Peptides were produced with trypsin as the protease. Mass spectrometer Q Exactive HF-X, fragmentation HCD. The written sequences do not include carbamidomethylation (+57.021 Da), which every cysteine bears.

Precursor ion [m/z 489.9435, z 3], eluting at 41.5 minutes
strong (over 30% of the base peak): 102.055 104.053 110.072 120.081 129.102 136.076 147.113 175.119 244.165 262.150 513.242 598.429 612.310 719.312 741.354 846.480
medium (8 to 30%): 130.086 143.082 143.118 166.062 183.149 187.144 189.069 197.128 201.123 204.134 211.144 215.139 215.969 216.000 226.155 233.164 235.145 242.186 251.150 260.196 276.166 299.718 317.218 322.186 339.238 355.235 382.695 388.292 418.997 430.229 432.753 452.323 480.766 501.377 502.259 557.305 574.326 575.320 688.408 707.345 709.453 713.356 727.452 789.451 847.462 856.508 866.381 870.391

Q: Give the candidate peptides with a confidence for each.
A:
1. RPGSDVEEPIKLK (confidence 99%)

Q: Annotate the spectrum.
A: 147.113 = y(1); 260.196 = y(2); 388.292 = y(3); 501.377 = y(4); 598.429 = y(5); 299.718 = y(5)^2+; 856.508 = y(7); 513.242 = b(5); 612.310 = b(6); 741.354 = b(7); 870.391 = b(8); 129.102 = y(1)-18; 130.086 = y(1)-17; 242.186 = y(2)-18; 355.235 = y(6)-18^2+; 713.356 = a(7); 339.238 = internal PIK; 452.323 = internal PIKL; 102.055 = imm(E)

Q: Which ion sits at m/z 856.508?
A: At m/z 856.508: y(7), corresponding to the last 7 residues (EEPIKLK), charge 1+.

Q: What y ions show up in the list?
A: y1, y2, y3, y4, y5 and y7.

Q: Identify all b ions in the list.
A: b5, b6, b7 and b8.